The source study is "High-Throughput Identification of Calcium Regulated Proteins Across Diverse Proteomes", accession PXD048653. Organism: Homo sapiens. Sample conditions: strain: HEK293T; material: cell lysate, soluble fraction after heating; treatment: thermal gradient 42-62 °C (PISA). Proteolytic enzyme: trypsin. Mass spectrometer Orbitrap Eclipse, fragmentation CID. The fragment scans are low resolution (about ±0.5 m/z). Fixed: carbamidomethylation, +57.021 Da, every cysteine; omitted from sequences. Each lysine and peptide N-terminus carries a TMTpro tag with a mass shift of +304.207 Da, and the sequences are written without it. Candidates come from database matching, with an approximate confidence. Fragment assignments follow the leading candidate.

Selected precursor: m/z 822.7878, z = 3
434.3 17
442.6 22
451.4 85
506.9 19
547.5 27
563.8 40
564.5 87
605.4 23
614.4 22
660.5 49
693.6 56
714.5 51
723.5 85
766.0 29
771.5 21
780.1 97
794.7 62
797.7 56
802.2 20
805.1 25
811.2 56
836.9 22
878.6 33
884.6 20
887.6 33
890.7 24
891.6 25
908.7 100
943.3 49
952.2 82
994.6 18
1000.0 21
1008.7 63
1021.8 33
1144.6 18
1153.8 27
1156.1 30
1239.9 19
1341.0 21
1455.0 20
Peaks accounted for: y1 +K 451.4, y2 +L 564.5, y3 +E 693.6, y4 +T 794.7, y5 +N 908.7, y6 +L 1021.8, y7 +W(diox) 1239.9, y9 +NT 1455.0, b1 +E 434.3, b2 +L 547.5, b3 +L 660.5, b4 +H 797.7, b5 +S 884.6, b6^2 +Q 506.9, b7^2 +N 563.8, b8^2 +T 614.4, b9^2 +W(diox) 723.5, b10^2 +L 780.1, b11^2 +N 836.9, b12^2 +T 887.6, b13^2 +E 952.2, b14^2 +L 1008.7, y5-H2O 890.7, y5-NH3 891.6, b6-H2O 994.6, b8-H2O^2 605.4, b9-H2O^2 714.5, b12-H2O^2 878.6, b13-H2O^2 943.3, b14-H2O^2 or b14-NH3^2 1000.0
Proposed sequence: ELLHSQNTW(diox)LNTELK
Confidence in the match: 0.90
Modifications: dioxidation on W9 | Calculated mass: 2465.3411 Da | Error: +0.2 ppm | Explained intensity: 83% | Cleavages seen: 14 of 14 | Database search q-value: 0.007 | Protein match: Nucleoprotein TPR (TPR, P12270) | Protein positions: 188-202 | Taxon: Homo sapiens | Residues whose order the peaks leave open: none